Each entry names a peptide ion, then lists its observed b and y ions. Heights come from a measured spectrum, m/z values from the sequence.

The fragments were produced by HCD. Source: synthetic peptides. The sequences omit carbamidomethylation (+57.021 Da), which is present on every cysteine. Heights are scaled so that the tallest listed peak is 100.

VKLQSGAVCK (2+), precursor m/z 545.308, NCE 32
147.113 12 y1
228.171 47 b2
307.143 46 y2
341.255 19 b3
342.706 1 b7++
375.184 1 y7++
392.240 1 b8++
406.212 12 y3
431.726 2 y8++
469.313 3 b4
472.255 1 b9++
477.249 4 y4
495.774 78 y9++
534.270 16 y5
621.302 44 y6
684.404 7 b7
749.361 31 y7
783.472 8 b8
862.445 100 y8
943.503 3 b9
990.540 3 y9

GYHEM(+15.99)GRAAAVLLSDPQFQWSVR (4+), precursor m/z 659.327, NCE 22
175.119 6 y1
274.153 1 y4++
274.187 4 y2
338.182 3 y5++
358.151 1 b3
361.219 14 y3
411.716 11 y6++
424.877 2 b12+++
462.571 5 b13+++
475.746 1 y7++
487.194 1 b4
491.582 3 b14+++
495.217 1 b9++
524.272 100 y8++
529.924 1 b15+++
530.735 5 b10++
547.299 30 y4
562.275 7 b16+++
580.269 27 b11++
581.786 8 y9++
604.961 4 b17+++
625.302 2 y10++
636.811 56 b12++
653.984 8 b18+++
675.357 27 y5
681.844 1 y11++
693.353 24 b13++
696.670 2 b19+++
736.869 12 b14++
758.697 3 b20+++
759.720 1 y20+++
794.383 91 b15++
805.406 1 y21+++
822.426 28 y6
823.438 12 y14++
842.909 3 b16++
906.939 23 b17++
950.484 4 y7
980.473 3 b18++
1044.502 3 b19++
1047.537 11 y8
1159.531 2 b11
1162.564 1 y9
1249.596 2 y10
1272.615 1 b12

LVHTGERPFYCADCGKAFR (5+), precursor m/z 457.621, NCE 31
175.119 20 y1
213.160 15 b2
261.163 3 y4++
289.674 6 y5++
322.187 14 y2
350.219 18 b3
362.160 4 y9+++
369.689 100 y6++
393.224 60 y3
397.219 24 b7++
427.203 56 y7++
445.746 9 b8++
451.266 15 b4
454.220 11 b11+++
462.721 77 y8++
521.319 12 y4
542.737 53 y9++
578.341 46 y5
600.812 23 b10++
611.943 20 y15+++
624.268 5 y10++
645.626 59 y16+++
738.372 19 y6
853.398 21 y7
924.436 7 y8